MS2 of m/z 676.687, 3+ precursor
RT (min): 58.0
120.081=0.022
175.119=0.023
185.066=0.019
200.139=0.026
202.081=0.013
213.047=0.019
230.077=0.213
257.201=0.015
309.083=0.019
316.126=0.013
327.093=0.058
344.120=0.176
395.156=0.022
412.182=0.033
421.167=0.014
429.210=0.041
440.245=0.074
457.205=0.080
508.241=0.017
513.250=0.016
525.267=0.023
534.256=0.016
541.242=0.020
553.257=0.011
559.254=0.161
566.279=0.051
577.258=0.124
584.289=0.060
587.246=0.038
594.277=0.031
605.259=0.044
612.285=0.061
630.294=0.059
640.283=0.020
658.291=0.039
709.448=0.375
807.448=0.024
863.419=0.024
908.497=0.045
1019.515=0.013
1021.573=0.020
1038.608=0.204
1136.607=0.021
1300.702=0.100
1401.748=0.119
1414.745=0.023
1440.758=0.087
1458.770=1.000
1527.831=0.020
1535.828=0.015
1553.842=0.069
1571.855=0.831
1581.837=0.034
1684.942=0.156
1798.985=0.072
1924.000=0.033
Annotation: 175.119 -> y1 +R, 709.448 -> y6, 1038.608 -> y9 +LTD, 1300.702 -> y11 +FD, 1401.748 -> y12 +T, 1458.770 -> y13 +G, 1571.855 -> y14 +L, 1684.942 -> y15 +L, 1798.985 -> y16 +N, 230.077 -> b2 +DN, 344.120 -> b3 +N, 457.205 -> b4 +L, 807.448 -> y7-NH3, 908.497 -> y8-NH3, 1021.573 -> y9-NH3, 1136.607 -> y10-NH3, 1440.758 -> y13-H2O, 1553.842 -> y14-H2O, 327.093 -> b3-NH3, 553.257 -> b5-NH3, 202.081 -> a2, 316.126 -> a3, 429.210 -> a4, 120.081 -> F immonium
Likeliest peptide: DNNLLGTFDLTDIRPAPR
Confidence: very high, 99%
Elemental formula: C88H142N26O29 | Calculated monoisotopic mass: 2027.0436 Da | Explained intensity: 76% | Bonds covered: 9 of 17 | Precursor neutral mass: 2027.039 Da | Order not shown by the fragments: D1-N2, F8-D9, L10-D12, I13-P17

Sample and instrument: The digest was prepared with trypsin.